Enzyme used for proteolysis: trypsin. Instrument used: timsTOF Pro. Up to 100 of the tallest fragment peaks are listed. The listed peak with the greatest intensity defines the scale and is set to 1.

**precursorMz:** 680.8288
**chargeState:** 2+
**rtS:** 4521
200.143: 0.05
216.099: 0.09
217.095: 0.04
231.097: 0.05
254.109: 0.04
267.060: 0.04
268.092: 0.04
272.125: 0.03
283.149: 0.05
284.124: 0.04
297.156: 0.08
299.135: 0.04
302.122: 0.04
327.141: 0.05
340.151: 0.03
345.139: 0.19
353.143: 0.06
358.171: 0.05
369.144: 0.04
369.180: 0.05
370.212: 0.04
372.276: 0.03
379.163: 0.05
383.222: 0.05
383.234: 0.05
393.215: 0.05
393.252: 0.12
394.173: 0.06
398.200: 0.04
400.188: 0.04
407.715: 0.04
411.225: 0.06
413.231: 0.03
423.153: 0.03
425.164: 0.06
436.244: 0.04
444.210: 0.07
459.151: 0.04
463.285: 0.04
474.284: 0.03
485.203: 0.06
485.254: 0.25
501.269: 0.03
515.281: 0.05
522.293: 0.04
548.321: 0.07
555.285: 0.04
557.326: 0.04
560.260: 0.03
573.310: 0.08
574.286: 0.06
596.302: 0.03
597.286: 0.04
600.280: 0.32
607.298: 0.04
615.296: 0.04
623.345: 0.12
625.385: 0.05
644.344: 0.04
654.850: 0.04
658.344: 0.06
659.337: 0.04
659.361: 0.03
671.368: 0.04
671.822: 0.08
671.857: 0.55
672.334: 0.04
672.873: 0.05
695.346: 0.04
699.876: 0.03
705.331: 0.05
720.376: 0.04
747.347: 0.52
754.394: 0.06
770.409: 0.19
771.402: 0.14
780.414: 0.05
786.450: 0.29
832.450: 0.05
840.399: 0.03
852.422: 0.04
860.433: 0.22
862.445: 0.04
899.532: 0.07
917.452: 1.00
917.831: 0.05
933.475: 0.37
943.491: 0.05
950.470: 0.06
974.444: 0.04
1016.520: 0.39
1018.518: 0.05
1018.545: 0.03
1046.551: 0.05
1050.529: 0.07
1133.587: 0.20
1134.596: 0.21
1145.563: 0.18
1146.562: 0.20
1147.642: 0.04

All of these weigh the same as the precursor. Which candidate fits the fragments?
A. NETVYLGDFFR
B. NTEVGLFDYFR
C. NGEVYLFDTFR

B fits best.

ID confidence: firm
Peak assignments: 216.099 is b2; 345.139 is b3; 444.210 is b4; 485.254 is y3; 596.302 is b6-H2O; 597.286 is b6-NH3; 600.280 is y4; 615.296 is y10-NH3 2+; 671.822 is precursor-H2O 2+; 747.347 is y5; 860.433 is y6; 917.452 is y7; 1016.520 is y8; 1145.563 is y9; 1146.562 is y9 13C
Looks chimeric with: QVSLYFTEVFK (2+), giving 393.252 is y3; 522.293 is y4; 623.345 is y5; 770.409 is y6; 933.475 is y7; 1046.551 is y8; 1133.587 is y9